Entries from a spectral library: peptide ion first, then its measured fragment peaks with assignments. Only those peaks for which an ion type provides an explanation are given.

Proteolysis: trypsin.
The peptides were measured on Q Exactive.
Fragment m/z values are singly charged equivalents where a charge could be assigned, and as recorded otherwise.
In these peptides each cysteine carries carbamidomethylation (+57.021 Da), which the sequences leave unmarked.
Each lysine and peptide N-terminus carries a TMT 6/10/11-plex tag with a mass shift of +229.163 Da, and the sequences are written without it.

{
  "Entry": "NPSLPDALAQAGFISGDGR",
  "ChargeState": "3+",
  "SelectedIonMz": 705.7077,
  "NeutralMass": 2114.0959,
  "ms2": [[120.081, 46, "immonium F"], [157.134, 4, "internal-AL-CO"], [158.093, 10, "y1-NH3"], [172.108, 5, "internal-AQ-CO"], [175.119, 20, "y1"], [177.102, 4, "internal-GF-CO"], [183.113, 3, "internal-SL-H2O"], [183.149, 7, "internal-LP-CO"], [185.092, 6, "internal-PS"], [185.129, 4, "internal-AL"], [200.103, 11, "internal-AQ"], [201.123, 4, "internal-SL"], [205.097, 3, "internal-GF"], [211.144, 6, "internal-LP"], [213.087, 41, "internal-PD"], [215.114, 5, "y2-NH3"], [230.170, 68, "tag ion"], [232.141, 50, "y2"], [276.134, 4, "internal-AGF"], [284.125, 37, "internal-PDA"], [316.218, 4, "a1"], [344.213, 32, "b1"], [397.208, 3, "internal-LPDA"], [404.189, 6, "y4"], [474.195, 6, "y5-NH3"], [491.221, 14, "y5"], [500.304, 5, "a3"], [510.287, 19, "b3-H2O"], [528.298, 36, "b3"], [604.305, 10, "y6"], [613.387, 19, "a4"], [623.372, 12, "b4-H2O"], [641.383, 100, "b4"], [751.373, 7, "y7"], [808.396, 38, "y8"], [853.462, 44, "b6"], [879.433, 22, "y9"], [896.503, 6, "a7"], [924.499, 57, "b7"], [990.464, 8, "y10-NH3"], [1007.492, 9, "y10"], [1037.582, 8, "b8"], [1078.526, 9, "y11"], [1108.621, 5, "b9"]]
}
Estimated probability: 0.99

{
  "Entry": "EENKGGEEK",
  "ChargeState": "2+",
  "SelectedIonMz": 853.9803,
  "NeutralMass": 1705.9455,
  "ms2": [[230.170, 100, "tag ion"], [331.218, 10, "a1"], [359.213, 15, "b1"], [376.276, 27, "y1"], [460.261, 5, "a2"], [488.256, 13, "b2"], [505.318, 15, "y2"], [602.299, 6, "b3"], [691.383, 7, "y4"], [748.404, 26, "y5"], [931.562, 6, "a4"], [932.565, 6, "a4 13C"], [959.558, 4, "b4"], [1016.577, 4, "b5"], [1105.663, 9, "y6"], [1202.641, 14, "b7"], [1219.706, 8, "y7"], [1331.683, 13, "b8"], [1348.748, 11, "y8"]]
}
Estimated probability: 0.99